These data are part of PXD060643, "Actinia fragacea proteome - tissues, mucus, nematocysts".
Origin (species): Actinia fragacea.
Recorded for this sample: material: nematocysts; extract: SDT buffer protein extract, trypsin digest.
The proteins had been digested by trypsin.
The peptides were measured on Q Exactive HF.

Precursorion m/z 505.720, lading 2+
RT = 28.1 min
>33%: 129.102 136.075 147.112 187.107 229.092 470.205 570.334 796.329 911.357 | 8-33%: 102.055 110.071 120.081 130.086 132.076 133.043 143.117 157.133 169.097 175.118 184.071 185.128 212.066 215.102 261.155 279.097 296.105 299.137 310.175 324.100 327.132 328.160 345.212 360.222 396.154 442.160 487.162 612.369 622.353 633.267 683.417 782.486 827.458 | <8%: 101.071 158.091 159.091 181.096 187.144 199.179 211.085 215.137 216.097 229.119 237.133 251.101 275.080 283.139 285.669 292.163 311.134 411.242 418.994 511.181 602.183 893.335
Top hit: VDYYC[+57.0215]YK [confident]
Calculated monoisotopic mass: 1009.4215 Da
Matched intensity: 45%
Backbone bonds with an ion: 6 of 6
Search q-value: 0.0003
Fragment matches:
ion	m/z
y1-18	129.102
y1-17	130.086
imm. C(cam)	133.043
imm. Y	136.075
y1	147.112
a2	187.107
b2	215.102
y2-18	292.163
y2	310.175
DYY internal	442.160
y3	470.205
YYC[+57.0215] internal	487.162
y4	633.267
y5	796.329
y6	911.357